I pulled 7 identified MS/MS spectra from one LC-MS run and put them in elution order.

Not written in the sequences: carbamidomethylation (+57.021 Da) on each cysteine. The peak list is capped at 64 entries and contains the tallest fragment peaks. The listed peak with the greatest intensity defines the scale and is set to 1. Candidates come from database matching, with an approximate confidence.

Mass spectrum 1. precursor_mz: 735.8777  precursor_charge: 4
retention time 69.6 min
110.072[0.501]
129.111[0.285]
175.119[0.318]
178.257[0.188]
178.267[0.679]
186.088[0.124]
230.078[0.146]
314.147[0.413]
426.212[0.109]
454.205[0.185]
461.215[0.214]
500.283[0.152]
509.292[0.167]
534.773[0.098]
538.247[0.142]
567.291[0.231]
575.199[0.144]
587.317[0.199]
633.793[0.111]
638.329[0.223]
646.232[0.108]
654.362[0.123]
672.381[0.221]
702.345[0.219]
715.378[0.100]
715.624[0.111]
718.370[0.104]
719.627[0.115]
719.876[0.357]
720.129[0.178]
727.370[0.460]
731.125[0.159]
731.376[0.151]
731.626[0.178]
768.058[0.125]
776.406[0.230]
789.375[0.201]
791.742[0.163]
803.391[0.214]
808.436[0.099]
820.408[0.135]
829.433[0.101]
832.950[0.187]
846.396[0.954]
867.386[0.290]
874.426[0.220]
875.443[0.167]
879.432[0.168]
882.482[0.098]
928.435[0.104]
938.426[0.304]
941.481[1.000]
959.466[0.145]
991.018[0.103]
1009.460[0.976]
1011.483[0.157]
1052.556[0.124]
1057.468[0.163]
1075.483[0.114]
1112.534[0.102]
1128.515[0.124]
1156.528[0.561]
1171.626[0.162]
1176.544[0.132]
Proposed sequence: STQHLAPSHHQTIILVTHATM(ox)EESVR as its M+1 isotope
Posterior probability: 0.90
Bonds covered: 11 of 25
Organism: Rhizobium etli
Fragment annotation:
110.072[0.501] <immonium H>
129.111[0.285] <n/a>
175.119[0.318] <y1>
178.257[0.188] <n/a>
178.267[0.679] <n/a>
186.088[0.124] <n/a>
230.078[0.146] <n/a>
314.147[0.413] <n/a>
426.212[0.109] <a4>
454.205[0.185] <b4>
461.215[0.214] <n/a>
500.283[0.152] <n/a>
509.292[0.167] <n/a>
534.773[0.098] <n/a>
538.247[0.142] <y9(2+)>
567.291[0.231] <b5>
575.199[0.144] <n/a>
587.317[0.199] <n/a>
633.793[0.111] <n/a>
638.329[0.223] <b6>
646.232[0.108] <n/a>
654.362[0.123] <n/a>
672.381[0.221] <n/a>
702.345[0.219] <y6-CH4SO>
715.378[0.100] <n/a>
715.624[0.111] <n/a>
718.370[0.104] <n/a>
719.627[0.115] <parent-CH4SO(4+)>
719.876[0.357] <parent-CH4SO(4+)+i>
720.129[0.178] <parent-CH4SO(4+)+2i>
727.370[0.460] <n/a>
731.125[0.159] <parent-H2O(4+)>
731.376[0.151] <parent-NH3(4+)>
731.626[0.178] <parent-NH3(4+)+i>
768.058[0.125] <y20(3+)>
776.406[0.230] <b14(2+)>
789.375[0.201] <n/a>
791.742[0.163] <y21(3+)>
803.391[0.214] <y7-CH4SO>
808.436[0.099] <n/a>
820.408[0.135] <n/a>
829.433[0.101] <y22(3+)>
832.950[0.187] <b15(2+)>
846.396[0.954] <n/a>
867.386[0.290] <y7>
874.426[0.220] <y8-CH4SO>
875.443[0.167] <n/a>
879.432[0.168] <n/a>
882.482[0.098] <b16(2+)>
928.435[0.104] <n/a>
938.426[0.304] <y8>
941.481[1.000] <n/a>
959.466[0.145] <b9>
991.018[0.103] <y17(2+)>
1009.460[0.976] <n/a>
1011.483[0.157] <y9-CH4SO>
1052.556[0.124] <n/a>
1057.468[0.163] <y9-H2O>
1075.483[0.114] <y9>
1112.534[0.102] <y10-CH4SO>
1128.515[0.124] <n/a>
1156.528[0.561] <n/a>
1171.626[0.162] <n/a>
1176.544[0.132] <y10>

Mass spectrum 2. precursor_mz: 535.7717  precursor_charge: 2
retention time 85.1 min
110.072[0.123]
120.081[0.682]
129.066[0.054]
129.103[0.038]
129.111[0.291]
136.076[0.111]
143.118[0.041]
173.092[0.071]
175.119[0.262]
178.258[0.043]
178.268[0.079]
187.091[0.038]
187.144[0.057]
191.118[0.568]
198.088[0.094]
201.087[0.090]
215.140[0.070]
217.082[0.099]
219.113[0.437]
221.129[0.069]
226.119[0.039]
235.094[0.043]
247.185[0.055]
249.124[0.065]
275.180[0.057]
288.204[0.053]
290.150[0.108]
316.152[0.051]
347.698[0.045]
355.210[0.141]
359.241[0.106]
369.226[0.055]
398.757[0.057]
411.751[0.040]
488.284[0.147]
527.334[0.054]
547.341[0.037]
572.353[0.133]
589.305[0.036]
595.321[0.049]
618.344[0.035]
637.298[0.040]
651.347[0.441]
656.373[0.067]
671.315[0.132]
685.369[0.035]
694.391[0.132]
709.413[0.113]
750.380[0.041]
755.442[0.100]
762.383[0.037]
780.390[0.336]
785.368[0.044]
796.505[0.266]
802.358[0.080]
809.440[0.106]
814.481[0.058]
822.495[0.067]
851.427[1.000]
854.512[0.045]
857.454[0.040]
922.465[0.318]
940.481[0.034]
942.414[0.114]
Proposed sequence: FAAEYEALR as its M+1 isotope
Posterior probability: 0.99
Bonds covered: 8 of 8
Organism: Rhizobium etli
Fragment annotation:
110.072[0.123] <n/a>
120.081[0.682] <immonium F>
129.066[0.054] <n/a>
129.103[0.038] <n/a>
129.111[0.291] <n/a>
136.076[0.111] <immonium Y>
143.118[0.041] <n/a>
173.092[0.071] <AE-CO internal>
175.119[0.262] <y1>
178.258[0.043] <n/a>
178.268[0.079] <n/a>
187.091[0.038] <n/a>
187.144[0.057] <n/a>
191.118[0.568] <a2>
198.088[0.094] <n/a>
201.087[0.090] <AE internal>
215.140[0.070] <n/a>
217.082[0.099] <n/a>
219.113[0.437] <b2>
221.129[0.069] <n/a>
226.119[0.039] <n/a>
235.094[0.043] <n/a>
247.185[0.055] <n/a>
249.124[0.065] <n/a>
275.180[0.057] <n/a>
288.204[0.053] <y2>
290.150[0.108] <b3>
316.152[0.051] <n/a>
347.698[0.045] <n/a>
355.210[0.141] <n/a>
359.241[0.106] <y3>
369.226[0.055] <n/a>
398.757[0.057] <n/a>
411.751[0.040] <n/a>
488.284[0.147] <y4>
527.334[0.054] <n/a>
547.341[0.037] <n/a>
572.353[0.133] <n/a>
589.305[0.036] <n/a>
595.321[0.049] <n/a>
618.344[0.035] <n/a>
637.298[0.040] <n/a>
651.347[0.441] <y5>
656.373[0.067] <n/a>
671.315[0.132] <n/a>
685.369[0.035] <n/a>
694.391[0.132] <n/a>
709.413[0.113] <n/a>
750.380[0.041] <n/a>
755.442[0.100] <n/a>
762.383[0.037] <y6-H2O>
780.390[0.336] <y6>
785.368[0.044] <n/a>
796.505[0.266] <n/a>
802.358[0.080] <n/a>
809.440[0.106] <n/a>
814.481[0.058] <n/a>
822.495[0.067] <n/a>
851.427[1.000] <y7>
854.512[0.045] <n/a>
857.454[0.040] <n/a>
922.465[0.318] <y8>
940.481[0.034] <n/a>
942.414[0.114] <n/a>

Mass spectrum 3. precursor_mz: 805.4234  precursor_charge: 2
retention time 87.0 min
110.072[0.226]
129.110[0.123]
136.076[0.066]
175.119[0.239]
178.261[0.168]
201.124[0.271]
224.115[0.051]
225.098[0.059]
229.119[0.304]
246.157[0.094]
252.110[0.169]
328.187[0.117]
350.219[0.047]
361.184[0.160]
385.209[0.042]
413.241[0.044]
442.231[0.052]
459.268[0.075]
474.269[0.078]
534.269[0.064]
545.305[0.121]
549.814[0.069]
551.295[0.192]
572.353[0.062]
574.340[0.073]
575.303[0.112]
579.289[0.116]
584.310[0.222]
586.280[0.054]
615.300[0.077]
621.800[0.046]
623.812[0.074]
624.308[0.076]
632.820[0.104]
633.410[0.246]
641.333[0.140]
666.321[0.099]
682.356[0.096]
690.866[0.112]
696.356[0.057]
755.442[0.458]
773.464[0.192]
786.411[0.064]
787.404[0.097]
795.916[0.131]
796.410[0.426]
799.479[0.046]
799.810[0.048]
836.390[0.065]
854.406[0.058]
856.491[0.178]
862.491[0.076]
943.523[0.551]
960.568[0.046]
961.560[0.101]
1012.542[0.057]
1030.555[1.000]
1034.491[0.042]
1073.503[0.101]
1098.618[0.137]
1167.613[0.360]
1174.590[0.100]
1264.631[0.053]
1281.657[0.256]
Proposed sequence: DIVNHSSTPIALGER as its M+1 isotope
Posterior probability: 0.99
Bonds covered: 11 of 14
Organism: Rhizobium etli
Fragment annotation:
110.072[0.226] <immonium H>
129.110[0.123] <n/a>
136.076[0.066] <n/a>
175.119[0.239] <y1>
178.261[0.168] <n/a>
201.124[0.271] <a2>
224.115[0.051] <NH-CO internal>
225.098[0.059] <HS internal>
229.119[0.304] <b2>
246.157[0.094] <n/a>
252.110[0.169] <NH internal>
328.187[0.117] <b3>
350.219[0.047] <n/a>
361.184[0.160] <y3>
385.209[0.042] <n/a>
413.241[0.044] <n/a>
442.231[0.052] <b4>
459.268[0.075] <n/a>
474.269[0.078] <y4>
534.269[0.064] <n/a>
545.305[0.121] <y5>
549.814[0.069] <n/a>
551.295[0.192] <a5>
572.353[0.062] <n/a>
574.340[0.073] <n/a>
575.303[0.112] <y11-H2O(2+)>
579.289[0.116] <b5>
584.310[0.222] <y11(2+)>
586.280[0.054] <n/a>
615.300[0.077] <n/a>
621.800[0.046] <n/a>
623.812[0.074] <n/a>
624.308[0.076] <n/a>
632.820[0.104] <y12-NH3(2+)>
633.410[0.246] <n/a>
641.333[0.140] <y12(2+)>
666.321[0.099] <b6>
682.356[0.096] <y13-NH3(2+)>
690.866[0.112] <y13(2+)>
696.356[0.057] <n/a>
755.442[0.458] <y7>
773.464[0.192] <n/a>
786.411[0.064] <n/a>
787.404[0.097] <n/a>
795.916[0.131] <parent-H2O(2+)>
796.410[0.426] <parent-NH3(2+)>
799.479[0.046] <n/a>
799.810[0.048] <n/a>
836.390[0.065] <b8-H2O>
854.406[0.058] <b8>
856.491[0.178] <y8>
862.491[0.076] <n/a>
943.523[0.551] <y9>
960.568[0.046] <n/a>
961.560[0.101] <n/a>
1012.542[0.057] <y10-H2O>
1030.555[1.000] <y10>
1034.491[0.042] <n/a>
1073.503[0.101] <n/a>
1098.618[0.137] <n/a>
1167.613[0.360] <y11>
1174.590[0.100] <n/a>
1264.631[0.053] <y12-NH3>
1281.657[0.256] <y12>

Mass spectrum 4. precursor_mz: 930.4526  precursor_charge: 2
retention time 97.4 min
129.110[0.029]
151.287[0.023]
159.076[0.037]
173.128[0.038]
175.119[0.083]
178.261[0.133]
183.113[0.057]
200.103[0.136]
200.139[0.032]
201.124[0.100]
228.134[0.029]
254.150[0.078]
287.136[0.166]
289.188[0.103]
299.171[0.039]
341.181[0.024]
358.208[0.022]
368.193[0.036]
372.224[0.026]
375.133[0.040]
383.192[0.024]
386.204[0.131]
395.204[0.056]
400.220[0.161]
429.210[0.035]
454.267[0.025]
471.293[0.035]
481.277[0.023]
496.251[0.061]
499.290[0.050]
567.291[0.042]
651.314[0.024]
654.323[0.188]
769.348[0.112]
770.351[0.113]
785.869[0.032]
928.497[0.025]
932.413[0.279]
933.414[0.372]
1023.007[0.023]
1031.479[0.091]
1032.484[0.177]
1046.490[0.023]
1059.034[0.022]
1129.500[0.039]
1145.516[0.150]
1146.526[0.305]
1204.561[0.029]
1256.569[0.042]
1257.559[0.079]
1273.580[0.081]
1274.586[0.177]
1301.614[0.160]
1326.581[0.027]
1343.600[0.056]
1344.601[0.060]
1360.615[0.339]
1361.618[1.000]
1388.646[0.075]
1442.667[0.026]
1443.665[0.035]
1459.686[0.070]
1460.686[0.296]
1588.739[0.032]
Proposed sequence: ISAQVSQNVYDSATGYR as its M+1 isotope
Posterior probability: 0.99
Bonds covered: 13 of 16
Organism: Rhizobium etli
Fragment annotation:
129.110[0.029] <n/a>
151.287[0.023] <n/a>
159.076[0.037] <n/a>
173.128[0.038] <a2>
175.119[0.083] <y1>
178.261[0.133] <n/a>
183.113[0.057] <b2-H2O>
200.103[0.136] <n/a>
200.139[0.032] <n/a>
201.124[0.100] <b2>
228.134[0.029] <n/a>
254.150[0.078] <b3-H2O>
287.136[0.166] <SAQ internal>
289.188[0.103] <n/a>
299.171[0.039] <AQV internal>
341.181[0.024] <n/a>
358.208[0.022] <n/a>
368.193[0.036] <n/a>
372.224[0.026] <a4>
375.133[0.040] <n/a>
383.192[0.024] <b4-NH3>
386.204[0.131] <SAQV internal>
395.204[0.056] <y3>
400.220[0.161] <b4>
429.210[0.035] <VSQN internal>
454.267[0.025] <n/a>
471.293[0.035] <a5>
481.277[0.023] <b5-H2O>
496.251[0.061] <y4>
499.290[0.050] <b5>
567.291[0.042] <y5>
651.314[0.024] <n/a>
654.323[0.188] <y6>
769.348[0.112] <y7>
770.351[0.113] <y7+i>
785.869[0.032] <y14-NH3(2+)>
928.497[0.025] <n/a>
932.413[0.279] <y8>
933.414[0.372] <y8+i>
1023.007[0.023] <n/a>
1031.479[0.091] <y9>
1032.484[0.177] <y9+i>
1046.490[0.023] <n/a>
1059.034[0.022] <n/a>
1129.500[0.039] <n/a>
1145.516[0.150] <y10>
1146.526[0.305] <y10+i>
1204.561[0.029] <n/a>
1256.569[0.042] <y11-NH3>
1257.559[0.079] <n/a>
1273.580[0.081] <y11>
1274.586[0.177] <y11+i>
1301.614[0.160] <n/a>
1326.581[0.027] <n/a>
1343.600[0.056] <y12-NH3>
1344.601[0.060] <y12-NH3+i>
1360.615[0.339] <y12>
1361.618[1.000] <y12+i>
1388.646[0.075] <n/a>
1442.667[0.026] <y13-NH3>
1443.665[0.035] <y13-NH3+i>
1459.686[0.070] <y13>
1460.686[0.296] <y13+i>
1588.739[0.032] <n/a>

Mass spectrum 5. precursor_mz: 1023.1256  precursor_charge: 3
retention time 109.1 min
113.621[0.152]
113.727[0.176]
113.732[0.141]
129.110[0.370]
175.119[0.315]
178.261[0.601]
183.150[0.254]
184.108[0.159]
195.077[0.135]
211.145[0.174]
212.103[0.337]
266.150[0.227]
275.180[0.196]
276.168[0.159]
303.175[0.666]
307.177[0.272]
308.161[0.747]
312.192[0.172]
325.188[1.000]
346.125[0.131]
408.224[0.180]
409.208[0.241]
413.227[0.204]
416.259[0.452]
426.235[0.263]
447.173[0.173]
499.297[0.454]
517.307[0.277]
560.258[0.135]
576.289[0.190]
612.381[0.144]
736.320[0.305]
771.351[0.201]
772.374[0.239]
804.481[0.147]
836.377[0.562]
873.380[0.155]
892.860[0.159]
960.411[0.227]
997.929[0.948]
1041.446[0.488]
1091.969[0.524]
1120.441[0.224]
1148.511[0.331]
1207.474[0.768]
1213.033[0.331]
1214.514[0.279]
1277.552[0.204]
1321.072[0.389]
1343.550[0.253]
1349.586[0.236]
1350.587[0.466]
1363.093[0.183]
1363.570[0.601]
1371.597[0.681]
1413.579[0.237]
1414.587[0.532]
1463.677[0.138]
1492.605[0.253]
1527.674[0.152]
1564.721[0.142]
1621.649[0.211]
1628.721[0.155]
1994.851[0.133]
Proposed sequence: NPITSEEITSPLYEEGVSCSHCYHTR as its M+1 isotope
Posterior probability: 0.99
Bonds covered: 22 of 25
Organism: Rhizobium etli
Fragment annotation:
113.621[0.152] <n/a>
113.727[0.176] <n/a>
113.732[0.141] <n/a>
129.110[0.370] <n/a>
175.119[0.315] <y1>
178.261[0.601] <n/a>
183.150[0.254] <PI-CO internal>
184.108[0.159] <a2>
195.077[0.135] <b2-NH3>
211.145[0.174] <PI internal>
212.103[0.337] <b2>
266.150[0.227] <n/a>
275.180[0.196] <n/a>
276.168[0.159] <y2>
303.175[0.666] <n/a>
307.177[0.272] <b3-H2O>
308.161[0.747] <b3-NH3>
312.192[0.172] <PIT internal>
325.188[1.000] <b3>
346.125[0.131] <SEE internal>
408.224[0.180] <b4-H2O>
409.208[0.241] <b4-NH3>
413.227[0.204] <y3>
416.259[0.452] <n/a>
426.235[0.263] <b4>
447.173[0.173] <TSEE internal>
499.297[0.454] <n/a>
517.307[0.277] <n/a>
560.258[0.135] <n/a>
576.289[0.190] <y4>
612.381[0.144] <n/a>
736.320[0.305] <y5>
771.351[0.201] <b7>
772.374[0.239] <n/a>
804.481[0.147] <n/a>
836.377[0.562] <n/a>
873.380[0.155] <y6>
892.860[0.159] <y14(2+)>
960.411[0.227] <y7>
997.929[0.948] <y16(2+)>
1041.446[0.488] <y17(2+)>
1091.969[0.524] <y18(2+)>
1120.441[0.224] <y8>
1148.511[0.331] <y19(2+)>
1207.474[0.768] <y9>
1213.033[0.331] <y20(2+)>
1214.514[0.279] <n/a>
1277.552[0.204] <y21(2+)>
1321.072[0.389] <y22(2+)>
1343.550[0.253] <n/a>
1349.586[0.236] <n/a>
1350.587[0.466] <n/a>
1363.093[0.183] <n/a>
1363.570[0.601] <y11>
1371.597[0.681] <y23(2+)>
1413.579[0.237] <n/a>
1414.587[0.532] <n/a>
1463.677[0.138] <n/a>
1492.605[0.253] <y12>
1527.674[0.152] <n/a>
1564.721[0.142] <n/a>
1621.649[0.211] <y13>
1628.721[0.155] <n/a>
1994.851[0.133] <y16>

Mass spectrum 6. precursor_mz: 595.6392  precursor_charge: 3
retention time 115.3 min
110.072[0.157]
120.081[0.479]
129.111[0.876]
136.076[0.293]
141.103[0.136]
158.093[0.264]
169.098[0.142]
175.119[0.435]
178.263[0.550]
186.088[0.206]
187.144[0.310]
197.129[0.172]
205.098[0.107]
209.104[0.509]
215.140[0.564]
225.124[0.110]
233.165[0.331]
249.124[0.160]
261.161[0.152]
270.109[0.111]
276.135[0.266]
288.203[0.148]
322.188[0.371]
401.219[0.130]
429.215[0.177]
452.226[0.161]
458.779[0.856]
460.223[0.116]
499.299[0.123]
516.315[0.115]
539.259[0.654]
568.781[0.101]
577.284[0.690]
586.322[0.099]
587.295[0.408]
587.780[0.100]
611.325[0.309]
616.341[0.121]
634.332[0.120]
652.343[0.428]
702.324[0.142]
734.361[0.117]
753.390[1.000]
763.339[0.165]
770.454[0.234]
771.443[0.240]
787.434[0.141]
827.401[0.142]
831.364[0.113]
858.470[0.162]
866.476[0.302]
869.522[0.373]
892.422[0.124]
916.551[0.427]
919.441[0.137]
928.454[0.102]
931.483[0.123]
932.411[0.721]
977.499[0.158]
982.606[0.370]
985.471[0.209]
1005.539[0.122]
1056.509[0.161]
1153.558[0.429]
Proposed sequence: EIGFALPAGTTDGHEIR as its M+1 isotope
Posterior probability: 0.99
Bonds covered: 8 of 16
Organism: Rhizobium etli
Fragment annotation:
110.072[0.157] <immonium H>
120.081[0.479] <immonium F>
129.111[0.876] <n/a>
136.076[0.293] <n/a>
141.103[0.136] <n/a>
158.093[0.264] <y1-NH3>
169.098[0.142] <n/a>
175.119[0.435] <y1>
178.263[0.550] <n/a>
186.088[0.206] <n/a>
187.144[0.310] <n/a>
197.129[0.172] <n/a>
205.098[0.107] <n/a>
209.104[0.509] <n/a>
215.140[0.564] <a2>
225.124[0.110] <b2-H2O>
233.165[0.331] <n/a>
249.124[0.160] <n/a>
261.161[0.152] <n/a>
270.109[0.111] <n/a>
276.135[0.266] <GFA internal>
288.203[0.148] <y2>
322.188[0.371] <n/a>
401.219[0.130] <n/a>
429.215[0.177] <b4-H2O>
452.226[0.161] <n/a>
458.779[0.856] <n/a>
460.223[0.116] <n/a>
499.299[0.123] <n/a>
516.315[0.115] <n/a>
539.259[0.654] <n/a>
568.781[0.101] <n/a>
577.284[0.690] <y11(2+)>
586.322[0.099] <n/a>
587.295[0.408] <n/a>
587.780[0.100] <n/a>
611.325[0.309] <y5>
616.341[0.121] <n/a>
634.332[0.120] <n/a>
652.343[0.428] <n/a>
702.324[0.142] <n/a>
734.361[0.117] <y14-NH3(2+)>
753.390[1.000] <n/a>
763.339[0.165] <n/a>
770.454[0.234] <n/a>
771.443[0.240] <n/a>
787.434[0.141] <n/a>
827.401[0.142] <y7>
831.364[0.113] <n/a>
858.470[0.162] <n/a>
866.476[0.302] <n/a>
869.522[0.373] <n/a>
892.422[0.124] <n/a>
916.551[0.427] <n/a>
919.441[0.137] <n/a>
928.454[0.102] <y8>
931.483[0.123] <n/a>
932.411[0.721] <n/a>
977.499[0.158] <n/a>
982.606[0.370] <n/a>
985.471[0.209] <y9>
1005.539[0.122] <n/a>
1056.509[0.161] <y10>
1153.558[0.429] <y11>

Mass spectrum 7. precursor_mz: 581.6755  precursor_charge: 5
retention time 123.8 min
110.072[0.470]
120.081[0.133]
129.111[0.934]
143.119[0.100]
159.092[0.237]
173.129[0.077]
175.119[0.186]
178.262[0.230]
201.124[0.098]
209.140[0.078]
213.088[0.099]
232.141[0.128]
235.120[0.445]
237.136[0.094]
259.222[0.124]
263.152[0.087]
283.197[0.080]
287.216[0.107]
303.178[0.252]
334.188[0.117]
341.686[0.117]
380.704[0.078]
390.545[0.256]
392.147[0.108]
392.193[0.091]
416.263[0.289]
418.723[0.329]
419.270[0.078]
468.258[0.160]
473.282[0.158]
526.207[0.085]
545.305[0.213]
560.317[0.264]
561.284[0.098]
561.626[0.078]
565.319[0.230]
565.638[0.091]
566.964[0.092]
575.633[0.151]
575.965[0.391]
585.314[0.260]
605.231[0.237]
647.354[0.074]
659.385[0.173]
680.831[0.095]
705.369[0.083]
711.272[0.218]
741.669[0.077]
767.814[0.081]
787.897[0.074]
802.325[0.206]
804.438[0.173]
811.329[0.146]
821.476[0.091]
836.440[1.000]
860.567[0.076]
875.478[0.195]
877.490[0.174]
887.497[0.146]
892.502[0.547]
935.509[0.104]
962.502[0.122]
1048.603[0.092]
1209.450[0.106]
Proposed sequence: SDWHGWMGHDPDISLPHVPGHELAGR as its M+1 isotope
Posterior probability: 0.99
Bonds covered: 14 of 25
Organism: Rhizobium etli
Fragment annotation:
110.072[0.470] <immonium H>
120.081[0.133] <n/a>
129.111[0.934] <n/a>
143.119[0.100] <n/a>
159.092[0.237] <immonium W>
173.129[0.077] <IS-CO internal>
175.119[0.186] <y1>
178.262[0.230] <n/a>
201.124[0.098] <IS internal>
209.140[0.078] <HV-CO internal>
213.088[0.099] <DP internal>
232.141[0.128] <y2>
235.120[0.445] <PH internal>
237.136[0.094] <HV internal>
259.222[0.124] <n/a>
263.152[0.087] <n/a>
283.197[0.080] <n/a>
287.216[0.107] <n/a>
303.178[0.252] <y3>
334.188[0.117] <PHV internal>
341.686[0.117] <y6(2+)>
380.704[0.078] <n/a>
390.545[0.256] <y11(3+)>
392.147[0.108] <n/a>
392.193[0.091] <n/a>
416.263[0.289] <y4>
418.723[0.329] <y8(2+)>
419.270[0.078] <n/a>
468.258[0.160] <y9(2+)>
473.282[0.158] <n/a>
526.207[0.085] <b4>
545.305[0.213] <y5>
560.317[0.264] <n/a>
561.284[0.098] <n/a>
561.626[0.078] <n/a>
565.319[0.230] <n/a>
565.638[0.091] <y16(3+)>
566.964[0.092] <n/a>
575.633[0.151] <n/a>
575.965[0.391] <n/a>
585.314[0.260] <y11(2+)>
605.231[0.237] <b10(2+)>
647.354[0.074] <n/a>
659.385[0.173] <n/a>
680.831[0.095] <n/a>
705.369[0.083] <n/a>
711.272[0.218] <b12(2+)>
741.669[0.077] <n/a>
767.814[0.081] <b13(2+)>
787.897[0.074] <n/a>
802.325[0.206] <b14-H2O(2+)>
804.438[0.173] <n/a>
811.329[0.146] <b14(2+)>
821.476[0.091] <n/a>
836.440[1.000] <y8>
860.567[0.076] <n/a>
875.478[0.195] <n/a>
877.490[0.174] <n/a>
887.497[0.146] <n/a>
892.502[0.547] <n/a>
935.509[0.104] <y9>
962.502[0.122] <n/a>
1048.603[0.092] <n/a>
1209.450[0.106] <b10>

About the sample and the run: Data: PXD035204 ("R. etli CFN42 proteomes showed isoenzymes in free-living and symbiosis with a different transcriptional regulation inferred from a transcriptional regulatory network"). Species: Rhizobium etli CFN 42. Sample details: strain: CFN42; material: free-living cells; setting: free-living culture; time: 6 h growth; medium: minimal medium with ammonium chloride and succinate. enzyme=trypsin. Measured on LTQ (HCD).